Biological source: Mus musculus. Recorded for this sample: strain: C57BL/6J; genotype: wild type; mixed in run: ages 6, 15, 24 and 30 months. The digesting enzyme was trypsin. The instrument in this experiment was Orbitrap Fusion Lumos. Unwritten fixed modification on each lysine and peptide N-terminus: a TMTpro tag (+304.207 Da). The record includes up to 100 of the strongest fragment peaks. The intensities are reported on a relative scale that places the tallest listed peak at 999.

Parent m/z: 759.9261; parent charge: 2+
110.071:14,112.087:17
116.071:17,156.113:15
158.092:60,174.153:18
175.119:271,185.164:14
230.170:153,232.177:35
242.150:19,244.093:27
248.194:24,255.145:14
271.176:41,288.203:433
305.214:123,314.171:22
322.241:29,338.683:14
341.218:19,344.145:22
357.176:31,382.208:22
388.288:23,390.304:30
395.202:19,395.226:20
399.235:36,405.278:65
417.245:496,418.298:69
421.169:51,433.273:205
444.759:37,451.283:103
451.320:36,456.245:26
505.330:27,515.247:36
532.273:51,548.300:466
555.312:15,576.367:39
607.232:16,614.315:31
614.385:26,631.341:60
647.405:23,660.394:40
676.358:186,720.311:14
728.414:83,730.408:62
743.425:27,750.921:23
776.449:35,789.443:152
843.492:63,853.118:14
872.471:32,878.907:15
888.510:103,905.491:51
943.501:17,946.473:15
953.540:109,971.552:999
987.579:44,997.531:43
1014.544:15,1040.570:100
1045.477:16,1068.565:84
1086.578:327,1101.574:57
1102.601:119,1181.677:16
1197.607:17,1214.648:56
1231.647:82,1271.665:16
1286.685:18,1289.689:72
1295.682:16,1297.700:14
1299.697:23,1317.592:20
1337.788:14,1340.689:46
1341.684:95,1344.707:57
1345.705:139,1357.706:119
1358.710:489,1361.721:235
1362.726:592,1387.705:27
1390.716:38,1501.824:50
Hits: {"QN(deam)QIVVDEIR": 0.99}
Modified residues: deamidation on N2
Elemental formula: C59[13C]7H112N16[15N]2O22
Calculated monoisotopic mass: 1517.8374 Da
Error: +0.2 ppm
Share of listed intensity explained: 57%
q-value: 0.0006
Organism: Mus musculus
Stretches of unproven order: none
Peak identities:
R-NH3 immonium 112.087
y1-NH3 158.092
y1 175.119
int(QI) 242.150
int(N(deam)Q) 244.093
y2-NH3 271.176
y2 288.203
cleaved tag 305.214
int(VVD) 314.171
int(QIV) 341.218
int(VDE) 344.145
int(N(deam)QI) 357.176
y3-H2O 399.235
a1 405.278
y3 417.245
b1 433.273
int(N(deam)QIV) 456.245
y4-NH3 515.247
y4 532.273
b2 548.300
y5-NH3 614.315
y5 631.341
b3 676.358
y6 730.408
precursor-H2O++ 750.921
b4 789.443
y7 843.492
b5 888.510
y8-H2O 953.540
y8 971.552
b6 987.579
y9-H2O 1068.565
y9 1086.578
b7 1102.601
b8 1231.647